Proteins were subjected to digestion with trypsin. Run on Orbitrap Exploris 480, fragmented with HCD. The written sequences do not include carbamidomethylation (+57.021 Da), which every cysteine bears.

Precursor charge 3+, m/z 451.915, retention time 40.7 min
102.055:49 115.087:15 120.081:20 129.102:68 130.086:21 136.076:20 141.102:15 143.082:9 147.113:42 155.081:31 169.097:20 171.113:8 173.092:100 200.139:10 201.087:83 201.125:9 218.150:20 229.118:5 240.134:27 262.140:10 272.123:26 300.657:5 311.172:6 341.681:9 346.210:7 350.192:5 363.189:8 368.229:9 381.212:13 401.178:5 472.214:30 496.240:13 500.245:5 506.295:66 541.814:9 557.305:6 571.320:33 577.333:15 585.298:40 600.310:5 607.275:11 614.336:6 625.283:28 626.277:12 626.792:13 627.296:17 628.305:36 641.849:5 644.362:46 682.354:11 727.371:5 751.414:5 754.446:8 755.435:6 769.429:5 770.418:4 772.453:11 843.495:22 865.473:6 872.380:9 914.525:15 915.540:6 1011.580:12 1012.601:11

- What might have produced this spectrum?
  {"AEAAPAAKPALTDK": "99%"}

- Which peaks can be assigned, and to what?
  173.09 -> a2, 201.09 -> b2, 129.10 -> y1-H2O, 506.30 -> y10++, 102.06 -> imm. E, 644.36 -> y6, 147.11 -> y1, 240.13 -> internal-AAP, 272.12 -> b3, 843.50 -> y8, 130.09 -> y1-NH3, 169.10 -> internal-AP, 141.10 -> internal-AP-CO, 577.33 -> y12++, 115.09 -> internal-AA-CO, 914.53 -> y9, 1011.58 -> y10, 772.45 -> y7, 262.14 -> y2, 200.14 -> internal-AK, 541.81 -> y11++, 143.08 -> internal-AA, 368.23 -> internal-PAAK, 754.45 -> y7-H2O, 363.19 -> y3, 755.44 -> y7-NH3, 311.17 -> internal-AAPA, 641.85 -> y13++
Probable second peptide in the scan: VERDQVEDYAK (3+, m/z 451.22): 218.15 -> y2, 229.12 -> b2, 381.21 -> y3, 496.24 -> y4, 500.25 -> b4, 625.28 -> y5, 628.31 -> b5, 727.37 -> b6